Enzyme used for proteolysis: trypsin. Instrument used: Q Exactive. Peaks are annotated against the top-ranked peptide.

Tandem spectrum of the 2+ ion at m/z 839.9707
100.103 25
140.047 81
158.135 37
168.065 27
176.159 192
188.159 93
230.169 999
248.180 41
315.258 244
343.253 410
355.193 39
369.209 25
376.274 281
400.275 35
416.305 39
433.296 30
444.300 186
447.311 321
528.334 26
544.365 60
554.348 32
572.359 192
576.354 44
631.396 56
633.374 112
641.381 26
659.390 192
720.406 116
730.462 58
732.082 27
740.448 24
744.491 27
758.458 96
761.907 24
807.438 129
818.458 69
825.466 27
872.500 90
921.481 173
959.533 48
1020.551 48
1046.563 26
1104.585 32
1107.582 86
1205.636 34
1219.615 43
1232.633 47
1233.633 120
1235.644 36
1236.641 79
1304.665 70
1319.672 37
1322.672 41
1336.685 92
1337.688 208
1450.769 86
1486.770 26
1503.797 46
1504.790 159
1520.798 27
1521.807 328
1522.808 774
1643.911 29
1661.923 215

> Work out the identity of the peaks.
376.274: y(1) +K(tmt)
447.311: y(2) +A
576.354: y(3) +E
633.374: y(4) +G
720.406: y(5) +S
807.438: y(6) +S
921.481: y(7) +N
1020.551: y(8) +V
1107.582: y(9) +S
1235.644: y(10) +Q
1336.685: y(11) +T
343.253: b(1) +(tmt)-L
444.300: b(2) +T
572.359: b(3) +Q
659.390: b(4) +S
758.458: b(5) +V
872.500: b(6) +N
959.533: b(7) +S
1046.563: b(8) +S
1232.633: b(10) +GE
554.348: b(3)-H2O
641.381: b(4)-H2O
740.448: b(5)-H2O
315.258: a(1)
416.305: a(2)
544.365: a(3)
631.396: a(4)
730.462: a(5)
230.169: cleaved tag

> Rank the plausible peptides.
(tmt)-LTQSVNSSGEAK(tmt)
Conf.: 0.99